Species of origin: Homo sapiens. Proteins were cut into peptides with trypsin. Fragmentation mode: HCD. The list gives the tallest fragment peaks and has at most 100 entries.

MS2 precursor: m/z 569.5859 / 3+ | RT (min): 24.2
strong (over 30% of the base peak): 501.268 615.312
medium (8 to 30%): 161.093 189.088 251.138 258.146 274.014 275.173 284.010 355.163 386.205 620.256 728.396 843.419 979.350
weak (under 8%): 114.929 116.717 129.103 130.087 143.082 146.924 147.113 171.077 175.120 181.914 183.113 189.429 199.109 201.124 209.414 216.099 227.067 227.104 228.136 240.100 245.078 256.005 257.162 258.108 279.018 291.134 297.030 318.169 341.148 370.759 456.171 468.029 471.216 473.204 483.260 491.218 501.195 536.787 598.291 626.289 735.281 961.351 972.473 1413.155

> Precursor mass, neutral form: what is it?
1705.736 Da; that is (m/z − 1.00728) times 3.

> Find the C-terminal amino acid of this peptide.
Lysine (K)

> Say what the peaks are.
147.113 is y1, 275.173 is y2, 501.268 is y4, 251.138 is y4^2, 615.312 is y5, 728.396 is y6, 843.419 is y7, 972.473 is y8, 189.088 is b2, 620.256 is b6, 735.281 is b7, 979.350 is b9, 129.103 is y1-H2O, 130.087 is y1-NH3, 257.162 is y2-H2O, 258.146 is y2-NH3, 386.205 is y3-H2O, 483.260 is y4-H2O, 598.291 is y5-NH3, 171.077 is b2-H2O, 258.108 is b3-H2O, 473.204 is b5-H2O, 961.351 is b9-H2O, 161.093 is a2, 199.109 is int. PE-CO, 216.099 is int. TN, 227.067 is int. ED-H2O, 227.104 is int. PE, 228.136 is int. LN, 245.078 is int. ED, 341.148 is int. NPE, 355.163 is int. PEQ

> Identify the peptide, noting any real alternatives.
  TSSTNEDEDLNPEQK	high, 99%